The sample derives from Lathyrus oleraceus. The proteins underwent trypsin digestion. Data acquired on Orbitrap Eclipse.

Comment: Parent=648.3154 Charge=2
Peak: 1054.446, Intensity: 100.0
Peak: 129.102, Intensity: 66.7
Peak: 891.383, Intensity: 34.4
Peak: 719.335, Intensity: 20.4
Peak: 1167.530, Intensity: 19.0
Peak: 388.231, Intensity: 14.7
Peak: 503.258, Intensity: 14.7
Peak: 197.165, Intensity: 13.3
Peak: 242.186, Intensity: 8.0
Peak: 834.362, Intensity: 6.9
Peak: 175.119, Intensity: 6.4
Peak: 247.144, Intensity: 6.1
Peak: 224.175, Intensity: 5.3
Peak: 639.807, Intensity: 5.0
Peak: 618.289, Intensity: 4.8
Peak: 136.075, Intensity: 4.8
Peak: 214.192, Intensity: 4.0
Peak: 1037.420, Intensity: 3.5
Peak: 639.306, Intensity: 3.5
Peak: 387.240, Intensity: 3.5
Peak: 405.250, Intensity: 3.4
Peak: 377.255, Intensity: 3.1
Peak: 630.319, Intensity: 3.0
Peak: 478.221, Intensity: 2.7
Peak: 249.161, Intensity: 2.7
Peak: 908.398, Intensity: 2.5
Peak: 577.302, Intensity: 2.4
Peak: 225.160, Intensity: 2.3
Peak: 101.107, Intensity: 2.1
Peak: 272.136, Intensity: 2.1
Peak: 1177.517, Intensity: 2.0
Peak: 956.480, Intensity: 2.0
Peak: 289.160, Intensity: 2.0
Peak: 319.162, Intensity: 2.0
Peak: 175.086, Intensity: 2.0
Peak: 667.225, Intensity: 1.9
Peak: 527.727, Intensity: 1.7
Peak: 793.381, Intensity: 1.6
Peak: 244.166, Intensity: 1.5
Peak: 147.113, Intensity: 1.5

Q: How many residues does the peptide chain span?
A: Length: 11 residues.

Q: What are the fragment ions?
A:
175.119	y1
289.160	y2
388.231	y3
503.258	y4
618.289	y5
719.335	y6
834.362	y7
891.383	y8
1054.446	y9
527.727	y9 2+
1167.530	y10
242.186	b2
405.250	b3
577.302	b5
793.381	b7
908.398	b8
272.136	y2-NH3
1037.420	y9-NH3
224.175	b2-H2O
225.160	b2-NH3
387.240	b3-H2O
101.107	a1
214.192	a2
377.255	a3
639.306	precursor-H2O 2+
639.807	precursor-NH3 2+
136.075	immonium Y

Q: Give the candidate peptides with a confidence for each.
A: {"KIYGDTDDVNR": "99%"}

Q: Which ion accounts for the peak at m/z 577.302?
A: Ion: b5. m/z: 577.302. Corresponds to the first 5 residues (KIYGD), charge 1+.

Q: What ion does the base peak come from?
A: That peak, m/z 1054.446, is y9: the last 9 residues (YGDTDDVNR), charge 1+.

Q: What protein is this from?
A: Magnesium-protoporphyrin IX methyltransferase C-terminal domain-containing protein (KIW84_071032, A0A9D4VH96, Pisum sativum), residues 114 to 124 (shared; other genes: 1).